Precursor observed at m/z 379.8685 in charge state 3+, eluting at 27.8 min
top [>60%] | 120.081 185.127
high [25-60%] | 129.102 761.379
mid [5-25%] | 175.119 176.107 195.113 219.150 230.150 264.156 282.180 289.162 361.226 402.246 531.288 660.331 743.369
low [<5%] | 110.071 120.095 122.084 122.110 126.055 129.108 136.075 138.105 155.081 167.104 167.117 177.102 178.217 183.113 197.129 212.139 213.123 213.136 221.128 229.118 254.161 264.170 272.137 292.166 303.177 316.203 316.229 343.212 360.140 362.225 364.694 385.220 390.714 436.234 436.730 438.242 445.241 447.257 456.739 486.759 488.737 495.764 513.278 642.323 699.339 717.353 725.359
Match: FTKTEELNR, probability 0.99
Mods: none
Elemental formula: C49H80N14O17
Calculated monoisotopic mass: 1136.5826 Da
Precursor mass error: +1.0 ppm
Matched intensity: 43%
Bond coverage: 8 of 8
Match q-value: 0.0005
Species: Homo sapiens
Labelled peaks: 175.119: y(1), 289.162: y(2), 402.246: y(3), 531.288: y(4), 660.331: y(5), 761.379: y(6), 445.241: y(7)++, 495.764: y(8)++, 272.137: y(2)-NH3, 385.220: y(3)-NH3, 513.278: y(4)-H2O, 642.323: y(5)-H2O, 743.369: y(6)-H2O, 436.234: y(7)-H2O++, 436.730: y(7)-NH3++, 486.759: y(8)-H2O++, 221.128: a(2), 212.139: TK-H2O internal, 230.150: TK internal, 360.140: TEE internal, 120.081: imm F

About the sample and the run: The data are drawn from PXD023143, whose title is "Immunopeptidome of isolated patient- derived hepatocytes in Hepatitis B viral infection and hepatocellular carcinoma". The sample under study is from Homo sapiens. Conditions of this sample: extract: HLA-I bound peptides (immunoprecipitation). Proteolytic digestion was not part of the sample preparation. Mass spectrometer Orbitrap Fusion Lumos, fragmentation HCD.